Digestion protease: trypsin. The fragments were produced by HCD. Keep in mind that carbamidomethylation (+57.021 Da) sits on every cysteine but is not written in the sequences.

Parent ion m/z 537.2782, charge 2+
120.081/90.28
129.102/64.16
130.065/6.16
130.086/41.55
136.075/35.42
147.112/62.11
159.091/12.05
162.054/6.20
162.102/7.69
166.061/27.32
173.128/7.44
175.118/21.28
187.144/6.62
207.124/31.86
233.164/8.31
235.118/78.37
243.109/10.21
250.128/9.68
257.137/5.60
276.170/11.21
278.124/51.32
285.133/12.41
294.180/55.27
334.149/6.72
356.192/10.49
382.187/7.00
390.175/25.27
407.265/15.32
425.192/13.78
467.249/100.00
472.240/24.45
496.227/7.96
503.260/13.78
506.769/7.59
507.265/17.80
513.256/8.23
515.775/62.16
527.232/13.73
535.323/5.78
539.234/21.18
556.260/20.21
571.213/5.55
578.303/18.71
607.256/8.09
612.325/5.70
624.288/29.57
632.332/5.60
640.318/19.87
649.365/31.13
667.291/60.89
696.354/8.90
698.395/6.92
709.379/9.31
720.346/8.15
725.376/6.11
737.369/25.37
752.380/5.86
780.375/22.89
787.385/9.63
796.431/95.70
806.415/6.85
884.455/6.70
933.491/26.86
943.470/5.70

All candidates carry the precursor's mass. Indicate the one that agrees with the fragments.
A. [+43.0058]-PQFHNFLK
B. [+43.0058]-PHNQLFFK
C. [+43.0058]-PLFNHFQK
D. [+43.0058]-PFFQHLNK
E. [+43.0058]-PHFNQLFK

Chosen: E ([+43.0058]-PHFNQLFK). The b and y ions that match come to 6 for A, 7 for B, 3 for C, 3 for D and 14 for E.

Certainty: secure, 99%
Fragment assignments: 120.08 -> imm F | 129.10 -> y1-18 | 130.09 -> y1-17 | 147.11 -> y1 | 243.11 -> int(NQ) | 250.13 -> a2 | 257.14 -> int(HF-28) | 276.17 -> y2-18 | 278.12 -> b2 | 285.13 -> int(HF) | 294.18 -> y2 | 334.15 -> b5^2 | 356.19 -> int(NQL) | 390.18 -> int(FNQ) | 407.27 -> y3 | 425.19 -> b3 | 467.25 -> y7^2 | 503.26 -> int(FNQL) | 527.23 -> int(HFNQ) | 535.32 -> y4 | 539.23 -> b4 | 632.33 -> y5-17 | 649.37 -> y5 | 667.29 -> b5 | 752.38 -> a6 | 780.38 -> b6 | 796.43 -> y6 | 933.49 -> y7